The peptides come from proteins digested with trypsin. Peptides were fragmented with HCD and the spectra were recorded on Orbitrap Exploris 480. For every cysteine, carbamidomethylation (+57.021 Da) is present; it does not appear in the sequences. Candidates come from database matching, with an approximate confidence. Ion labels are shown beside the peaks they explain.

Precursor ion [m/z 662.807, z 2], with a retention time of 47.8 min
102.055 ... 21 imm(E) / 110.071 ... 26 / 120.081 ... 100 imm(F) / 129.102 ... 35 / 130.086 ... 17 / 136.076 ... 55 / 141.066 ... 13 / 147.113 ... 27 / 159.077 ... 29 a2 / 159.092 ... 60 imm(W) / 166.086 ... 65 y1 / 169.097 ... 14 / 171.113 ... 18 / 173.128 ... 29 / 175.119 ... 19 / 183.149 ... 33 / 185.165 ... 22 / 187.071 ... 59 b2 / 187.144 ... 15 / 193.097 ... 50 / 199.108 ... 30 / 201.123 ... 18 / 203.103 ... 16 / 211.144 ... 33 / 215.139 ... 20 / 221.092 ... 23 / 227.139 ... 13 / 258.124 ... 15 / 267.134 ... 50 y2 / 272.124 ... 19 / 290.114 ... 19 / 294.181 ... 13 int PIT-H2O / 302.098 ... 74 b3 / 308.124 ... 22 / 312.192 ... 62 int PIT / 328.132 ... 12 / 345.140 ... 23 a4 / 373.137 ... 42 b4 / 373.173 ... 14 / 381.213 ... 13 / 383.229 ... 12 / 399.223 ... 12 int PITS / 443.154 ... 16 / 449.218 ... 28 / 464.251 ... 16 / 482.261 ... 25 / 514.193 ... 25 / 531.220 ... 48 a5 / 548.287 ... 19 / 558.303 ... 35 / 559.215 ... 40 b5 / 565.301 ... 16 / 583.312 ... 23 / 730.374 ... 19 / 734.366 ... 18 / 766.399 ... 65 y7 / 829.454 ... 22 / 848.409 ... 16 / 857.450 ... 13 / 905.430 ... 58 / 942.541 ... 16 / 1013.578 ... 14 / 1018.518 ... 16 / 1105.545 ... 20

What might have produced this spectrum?
- GEDAWPITSTTF [99%]